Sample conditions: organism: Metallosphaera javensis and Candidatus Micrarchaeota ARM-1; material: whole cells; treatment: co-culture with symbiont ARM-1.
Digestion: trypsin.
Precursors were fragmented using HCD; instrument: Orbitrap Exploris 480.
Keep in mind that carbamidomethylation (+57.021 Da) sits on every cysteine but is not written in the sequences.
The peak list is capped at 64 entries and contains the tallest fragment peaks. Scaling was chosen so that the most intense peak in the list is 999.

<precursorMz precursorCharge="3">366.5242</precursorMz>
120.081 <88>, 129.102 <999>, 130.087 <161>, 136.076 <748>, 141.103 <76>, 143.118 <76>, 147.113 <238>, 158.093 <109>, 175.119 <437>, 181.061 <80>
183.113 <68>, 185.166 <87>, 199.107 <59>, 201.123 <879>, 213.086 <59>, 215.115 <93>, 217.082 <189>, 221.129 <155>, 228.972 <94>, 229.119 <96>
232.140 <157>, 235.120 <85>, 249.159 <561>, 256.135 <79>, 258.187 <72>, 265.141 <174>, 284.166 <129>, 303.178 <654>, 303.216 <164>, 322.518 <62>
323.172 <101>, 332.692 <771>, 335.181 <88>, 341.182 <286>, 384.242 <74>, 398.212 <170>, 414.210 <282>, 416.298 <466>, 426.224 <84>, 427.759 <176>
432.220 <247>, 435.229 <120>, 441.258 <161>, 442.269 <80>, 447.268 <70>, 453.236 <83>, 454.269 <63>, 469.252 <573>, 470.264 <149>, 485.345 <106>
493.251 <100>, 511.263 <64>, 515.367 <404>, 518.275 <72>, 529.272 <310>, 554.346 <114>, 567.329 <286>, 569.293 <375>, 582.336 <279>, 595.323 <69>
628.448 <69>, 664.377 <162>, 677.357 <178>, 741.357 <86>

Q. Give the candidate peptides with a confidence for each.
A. DIKPDPEAGR
Reliability: 0.99

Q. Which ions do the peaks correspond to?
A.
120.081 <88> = ?, 129.102 <999> = ?, 130.087 <161> = ?, 136.076 <748> = ?, 141.103 <76> = ?, 143.118 <76> = ?, 147.113 <238> = ?, 158.093 <109> = y1-NH3, 175.119 <437> = y1, 181.061 <80> = ?
183.113 <68> = ?, 185.166 <87> = ?, 199.107 <59> = ?, 201.123 <879> = a2, 213.086 <59> = ?, 215.115 <93> = y2-NH3, 217.082 <189> = ?, 221.129 <155> = ?, 228.972 <94> = ?, 229.119 <96> = b2
232.140 <157> = y2, 235.120 <85> = ?, 249.159 <561> = ?, 256.135 <79> = y5-H2O^2+, 258.187 <72> = ?, 265.141 <174> = y5^2+, 284.166 <129> = ?, 303.178 <654> = y3, 303.216 <164> = ?, 322.518 <62> = ?
323.172 <101> = ?, 332.692 <771> = ?, 335.181 <88> = ?, 341.182 <286> = int KPD, 384.242 <74> = ?, 398.212 <170> = ?, 414.210 <282> = y4-H2O, 416.298 <466> = ?, 426.224 <84> = y8-H2O^2+, 427.759 <176> = ?
432.220 <247> = y4, 435.229 <120> = y8^2+, 441.258 <161> = ?, 442.269 <80> = ?, 447.268 <70> = ?, 453.236 <83> = ?, 454.269 <63> = b4, 469.252 <573> = ?, 470.264 <149> = ?, 485.345 <106> = ?
493.251 <100> = ?, 511.263 <64> = y5-H2O, 515.367 <404> = ?, 518.275 <72> = ?, 529.272 <310> = y5, 554.346 <114> = ?, 567.329 <286> = ?, 569.293 <375> = b5, 582.336 <279> = ?, 595.323 <69> = ?
628.448 <69> = ?, 664.377 <162> = ?, 677.357 <178> = ?, 741.357 <86> = y7

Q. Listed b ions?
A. b2, b4 and b5.

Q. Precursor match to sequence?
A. Theory gives m/z 366.5244; the error is then -0.5 ppm.

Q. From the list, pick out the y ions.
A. y1, y2, y3, y4, y5, y7 and y8.